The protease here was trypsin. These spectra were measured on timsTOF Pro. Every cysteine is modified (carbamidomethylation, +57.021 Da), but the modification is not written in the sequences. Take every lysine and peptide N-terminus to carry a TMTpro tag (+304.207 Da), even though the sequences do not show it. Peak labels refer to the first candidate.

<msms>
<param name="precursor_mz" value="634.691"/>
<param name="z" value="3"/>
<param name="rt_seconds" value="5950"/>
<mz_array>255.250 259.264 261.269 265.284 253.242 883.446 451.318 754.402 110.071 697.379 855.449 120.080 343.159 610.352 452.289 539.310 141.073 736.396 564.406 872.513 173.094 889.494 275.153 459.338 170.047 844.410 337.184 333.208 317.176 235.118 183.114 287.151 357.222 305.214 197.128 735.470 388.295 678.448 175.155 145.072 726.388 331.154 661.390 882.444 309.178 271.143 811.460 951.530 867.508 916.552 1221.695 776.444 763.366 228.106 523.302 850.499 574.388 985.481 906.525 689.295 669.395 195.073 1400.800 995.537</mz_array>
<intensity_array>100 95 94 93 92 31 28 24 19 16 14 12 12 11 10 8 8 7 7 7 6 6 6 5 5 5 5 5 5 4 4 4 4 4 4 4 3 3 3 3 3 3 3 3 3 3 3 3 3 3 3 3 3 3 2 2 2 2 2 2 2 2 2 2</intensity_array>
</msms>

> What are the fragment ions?
120.080 -> immonium F; 305.214 -> intact tag; 451.318 -> y1; 452.289 -> b1; 539.310 -> b2; 564.406 -> y2; 610.352 -> b3; 678.448 -> y3; 697.379 -> b4; 735.470 -> y4; 736.396 -> b5-H2O; 754.402 -> b5; 855.449 -> a6; 883.446 -> b6; 889.494 -> y6-NH3; 906.525 -> y6; 951.530 -> p 2+

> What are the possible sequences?
* FSASGELGNGNIK (99%)